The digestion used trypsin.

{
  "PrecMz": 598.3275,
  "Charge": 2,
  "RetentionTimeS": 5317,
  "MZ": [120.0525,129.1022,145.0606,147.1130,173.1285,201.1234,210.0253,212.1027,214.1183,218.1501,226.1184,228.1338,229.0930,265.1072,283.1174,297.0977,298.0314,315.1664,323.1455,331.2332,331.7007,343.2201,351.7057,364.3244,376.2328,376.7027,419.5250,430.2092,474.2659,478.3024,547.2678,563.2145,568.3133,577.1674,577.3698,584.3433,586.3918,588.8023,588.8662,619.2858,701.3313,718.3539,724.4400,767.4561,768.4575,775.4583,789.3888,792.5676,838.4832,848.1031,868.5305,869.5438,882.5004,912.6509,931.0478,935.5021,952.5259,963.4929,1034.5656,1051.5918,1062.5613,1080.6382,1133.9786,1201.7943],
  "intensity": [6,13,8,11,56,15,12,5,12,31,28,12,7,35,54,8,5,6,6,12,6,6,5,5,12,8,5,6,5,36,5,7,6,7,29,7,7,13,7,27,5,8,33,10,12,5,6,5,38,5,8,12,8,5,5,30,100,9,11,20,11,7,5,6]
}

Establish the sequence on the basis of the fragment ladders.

Charge 2+ and m/z 598.3275 put the neutral mass of the precursor at 1194.640 Da.

Take water plus a proton (19.018) as the start and read the y series from the C-terminus:
y1 147.1130: +128.0952 = K
y2 218.1501: +71.0371 = A
y3 331.2332: +113.0831 = L/I
y4 478.3024: +147.0692 = F
y5 577.3698: +99.0674 = V
y6 724.4400: +147.0702 = F
y7 838.4832: +114.0432 = N
y8 952.5259: +114.0427 = N
y9 1051.5918: +99.0659 = V
Remainder from the last y ion to MH+: 144.06 = a gap (could be G + S, in either order)

Beginning at a proton (1.007), read the b ions from the N-terminus:
b 145.0606: +144.0533 = a gap (could be G + S, in either order)
b 619.2858: +474.2252 = a gap, left open
b 718.3539: +99.0681 = V

These steps get as far as <gap 144.0533>VNNFVFLAK, leaving the gaps open. Read L as L or I.

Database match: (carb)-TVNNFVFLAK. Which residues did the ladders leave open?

The gap of 144.0533 is (carb)-T, calculated 144.053.
The whole peptide comes to 1194.640 Da, against 1194.640 measured.

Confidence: very likely
Fragment ions: 129.1022 is y1-H2O, 145.0606 is b1, 147.1130 is y1, 201.1234 is y2-NH3, 214.1183 is int. VN, 218.1501 is y2, 226.1184 is b2-H2O, 229.0930 is int. NN, 331.2332 is y3, 478.3024 is y4, 577.3698 is y5, 619.2858 is b5, 701.3313 is b6-NH3, 718.3539 is b6, 724.4400 is y6, 838.4832 is y7, 935.5021 is y8-NH3, 952.5259 is y8, 1034.5656 is y9-NH3, 1051.5918 is y9